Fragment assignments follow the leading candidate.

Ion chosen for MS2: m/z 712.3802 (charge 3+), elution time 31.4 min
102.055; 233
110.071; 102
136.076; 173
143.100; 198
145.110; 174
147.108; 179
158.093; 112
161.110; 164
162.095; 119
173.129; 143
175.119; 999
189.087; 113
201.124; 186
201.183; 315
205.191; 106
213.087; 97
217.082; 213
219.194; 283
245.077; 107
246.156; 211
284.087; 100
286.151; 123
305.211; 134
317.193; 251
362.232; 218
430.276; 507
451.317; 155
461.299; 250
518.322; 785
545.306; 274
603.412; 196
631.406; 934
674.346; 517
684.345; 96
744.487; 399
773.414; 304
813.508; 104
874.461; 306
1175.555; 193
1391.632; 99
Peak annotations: {"y1": 175.119, "y2": 246.156, "y3": 317.193, "y4": 430.276, "y5": 545.306, "y6": 674.346, "y7": 773.414, "y8": 874.461, "y11": 1175.555, "y13": 1391.632, "b1": 362.232, "b2": 461.299, "b3": 518.322, "b4": 631.406, "b5": 744.487, "y1-NH3": 158.093, "b6-H2O": 813.508, "a4": 603.412, "internal IS-CO": 173.129, "internal SE-CO": 189.087, "internal IS": 201.124, "internal SE": 217.082, "internal N[Deamidated]E": 245.077, "immonium E": 102.055, "cleaved tag": 305.211}
Plausible peptides:
- [iTRAQ8plex]-GVGIISEGN[Deamidated]ETVEDIAAR [0.75]
- [iTRAQ8plex]-GVGIISEGNETVEDIAAR picked at isotope +1 [0.20]

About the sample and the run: Taxonomy: Acanthochromis polyacanthus. Sample conditions: material: whole brain; time: juvenile, 5 weeks old; extract: protein, tryptic peptides, SCX fractionated; mixed channels: control and elevated CO2 (short-term, long-term, inter-generational) for sensitive and tolerant parental phenotypes. Proteins were cut into peptides with trypsin. Spectra were acquired on Q Exactive HF.